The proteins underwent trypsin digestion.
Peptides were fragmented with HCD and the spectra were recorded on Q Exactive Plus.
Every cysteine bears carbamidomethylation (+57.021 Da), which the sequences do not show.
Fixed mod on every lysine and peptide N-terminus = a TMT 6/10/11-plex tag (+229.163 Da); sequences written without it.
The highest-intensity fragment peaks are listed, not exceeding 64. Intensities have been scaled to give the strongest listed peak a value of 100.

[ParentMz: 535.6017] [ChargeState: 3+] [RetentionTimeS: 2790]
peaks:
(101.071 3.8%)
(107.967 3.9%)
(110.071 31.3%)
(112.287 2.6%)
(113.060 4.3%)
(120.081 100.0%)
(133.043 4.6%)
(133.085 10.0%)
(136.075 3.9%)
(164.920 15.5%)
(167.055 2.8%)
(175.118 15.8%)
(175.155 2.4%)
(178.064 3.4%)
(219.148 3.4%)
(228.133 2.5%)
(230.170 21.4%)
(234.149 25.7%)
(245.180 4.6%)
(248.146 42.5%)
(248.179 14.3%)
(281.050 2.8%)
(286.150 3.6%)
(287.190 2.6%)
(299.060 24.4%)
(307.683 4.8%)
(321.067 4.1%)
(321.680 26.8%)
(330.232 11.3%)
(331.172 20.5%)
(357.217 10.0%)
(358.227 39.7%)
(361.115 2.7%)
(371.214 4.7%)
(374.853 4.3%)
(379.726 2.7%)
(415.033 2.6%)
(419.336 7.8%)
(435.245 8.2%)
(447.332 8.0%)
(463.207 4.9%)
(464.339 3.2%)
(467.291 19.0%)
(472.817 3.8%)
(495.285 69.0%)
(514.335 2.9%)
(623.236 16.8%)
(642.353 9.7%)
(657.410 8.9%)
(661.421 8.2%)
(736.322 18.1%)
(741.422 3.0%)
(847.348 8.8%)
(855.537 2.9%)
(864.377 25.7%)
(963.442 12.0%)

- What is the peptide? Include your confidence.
  GAHFVQLCCQR, near certain

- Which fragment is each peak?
  - 175.118: y_1
- 463.207: y_3
- 623.236: y_4
- 736.322: y_5
- 864.377: y_6
- 963.442: y_7
- 287.190: b_1
- 358.227: b_2
- 495.285: b_3
- 248.146: b_3 2+
- 642.353: b_4
- 321.680: b_4 2+
- 741.422: b_5
- 371.214: b_5 2+
- 435.245: b_6 2+
- 286.150: y_2-NH3
- 847.348: y_6-NH3
- 330.232: a_2
- 467.291: a_3
- 228.133: internal VQ
- 321.067: internal CC
- 101.071: Q immonium
- 110.071: H immonium
- 120.081: F immonium
- 133.043: C(cam) immonium
- 230.170: tag ion

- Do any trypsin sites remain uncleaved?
  No site was missed.

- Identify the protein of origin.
  Methylcrotonoyl-CoA carboxylase beta chain, mitochondrial (Mccc2, Q3ULD5), residues 384 to 394.

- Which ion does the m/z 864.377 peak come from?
  m/z 864.377 = y_6; the last 6 residues (QLCCQR), charge 1+.

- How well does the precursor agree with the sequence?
  That is an error of -5.1 ppm, since the calculated m/z is 535.6044.